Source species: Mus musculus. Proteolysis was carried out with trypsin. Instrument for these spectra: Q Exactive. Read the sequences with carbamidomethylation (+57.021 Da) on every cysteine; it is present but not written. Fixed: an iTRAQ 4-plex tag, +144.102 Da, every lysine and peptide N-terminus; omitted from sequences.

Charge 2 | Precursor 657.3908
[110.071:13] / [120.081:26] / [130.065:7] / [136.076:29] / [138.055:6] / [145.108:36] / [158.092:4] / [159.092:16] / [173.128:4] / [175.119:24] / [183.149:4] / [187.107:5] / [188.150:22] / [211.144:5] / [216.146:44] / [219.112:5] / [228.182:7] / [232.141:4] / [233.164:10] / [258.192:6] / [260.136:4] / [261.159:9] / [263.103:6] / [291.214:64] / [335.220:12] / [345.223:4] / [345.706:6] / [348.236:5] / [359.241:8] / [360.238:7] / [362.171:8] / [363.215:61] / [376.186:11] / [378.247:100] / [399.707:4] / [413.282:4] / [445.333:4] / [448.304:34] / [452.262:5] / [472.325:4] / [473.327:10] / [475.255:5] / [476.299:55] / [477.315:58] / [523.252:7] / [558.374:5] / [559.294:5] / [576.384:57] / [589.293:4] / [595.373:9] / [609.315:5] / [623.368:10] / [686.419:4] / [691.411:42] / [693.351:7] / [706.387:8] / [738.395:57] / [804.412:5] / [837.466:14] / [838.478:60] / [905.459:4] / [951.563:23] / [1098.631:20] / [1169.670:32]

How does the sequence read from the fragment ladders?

The precursor at m/z 657.3908, charge 2+, has a neutral mass of 1312.767 Da.

With water plus a proton (19.018) as the starting point, the y ladder from the C-terminus reads:
y1 291.214: +272.196 = K(+144.10)
y2 378.247: +87.033 = S
y3 477.315: +99.068 = V
y4 576.384: +99.069 = V
y5 691.411: +115.027 = D
y6 838.478: +147.067 = F
y7 951.563: +113.085 = L/I
y8 1098.631: +147.068 = F
Step from the final y ion to the whole peptide (MH+): 215.14 = A with the terminal +144.10

b-ion series, N-terminus onward, starting at 1.007 (a proton):
b1 216.146: +215.139 = A with the terminal +144.10
b2 363.215: +147.069 = F
b3 476.299: +113.084 = L/I
b4 623.368: +147.069 = F
b5 738.395: +115.027 = D
b6 837.466: +99.071 = V
Going from the last b ion to the whole peptide (MH+ minus water): 458.30 = an unresolved gap

matched_peptide = AFLFDVVSK; calculated_mass = 1312.763 Da. The steps do not tell L from I, so the letters chosen there are not shown by the ladders.

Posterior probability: 0.99
Peaks accounted for: 120.081 immonium F, 145.108 tag ion, 187.107 VS internal, 188.150 a1, 216.146 b1, 233.164 FL-CO internal, 261.159 FL internal, 263.103 FD internal, 291.214 y1, 335.220 a2, 360.238 y2-H2O, 362.171 FDV internal, 363.215 b2, 376.186 LFD internal, 378.247 y2, 448.304 a3, 475.255 LFDV internal, 476.299 b3, 477.315 y3, 523.252 FLFD internal, 558.374 y4-H2O, 576.384 y4, 595.373 a4, 623.368 b4, 691.411 y5, 738.395 b5, 837.466 b6, 838.478 y6, 951.563 y7, 1098.631 y8